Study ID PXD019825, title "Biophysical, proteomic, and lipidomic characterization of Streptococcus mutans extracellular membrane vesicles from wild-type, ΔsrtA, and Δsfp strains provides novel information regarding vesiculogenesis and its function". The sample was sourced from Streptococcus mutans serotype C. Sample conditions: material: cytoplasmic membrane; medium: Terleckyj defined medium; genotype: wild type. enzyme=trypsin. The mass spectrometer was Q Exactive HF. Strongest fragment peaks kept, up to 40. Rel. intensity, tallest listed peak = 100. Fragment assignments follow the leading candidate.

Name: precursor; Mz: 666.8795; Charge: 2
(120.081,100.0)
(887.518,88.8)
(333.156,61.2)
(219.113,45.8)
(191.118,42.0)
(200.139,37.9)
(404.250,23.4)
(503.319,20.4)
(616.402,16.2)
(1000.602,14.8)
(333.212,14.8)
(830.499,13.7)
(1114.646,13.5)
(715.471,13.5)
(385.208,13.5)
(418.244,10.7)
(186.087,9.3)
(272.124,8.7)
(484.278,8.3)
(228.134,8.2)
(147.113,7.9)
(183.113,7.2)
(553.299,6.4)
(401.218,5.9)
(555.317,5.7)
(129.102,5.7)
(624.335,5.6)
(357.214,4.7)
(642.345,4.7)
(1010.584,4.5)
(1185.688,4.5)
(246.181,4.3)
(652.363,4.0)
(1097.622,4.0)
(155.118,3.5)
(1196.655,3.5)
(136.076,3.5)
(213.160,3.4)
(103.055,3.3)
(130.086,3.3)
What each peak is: {"147.113": "y1 +K", "246.181": "y2 +V", "333.212": "y3 +S", "404.250": "y4 +A", "503.319": "y5 +V", "616.402": "y6 +I", "715.471": "y7 +V", "830.499": "y8 +D", "887.518": "y9 +G", "1000.602": "y10 +I", "1114.646": "y11 +N", "1185.688": "y12 +A", "219.113": "b2 +FA", "333.156": "b3 +N", "129.102": "y1-H2O", "130.086": "y1-NH3", "1097.622": "y11-NH3", "191.118": "a2", "186.087": "internal AN", "200.139": "internal NI-CO", "213.160": "internal VI", "228.134": "internal NI", "272.124": "internal GDV", "357.214": "internal VASV", "385.208": "internal IGDV", "120.081": "immonium F"}
What it could be:
  FANIGDVIVASVK - 99%
Mods: none; Intensity explained: 88%; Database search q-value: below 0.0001; Source protein: Large ribosomal subunit protein uL14 (rplN, Q8DS23); Position in protein: 32-44; Stretches of unproven order: none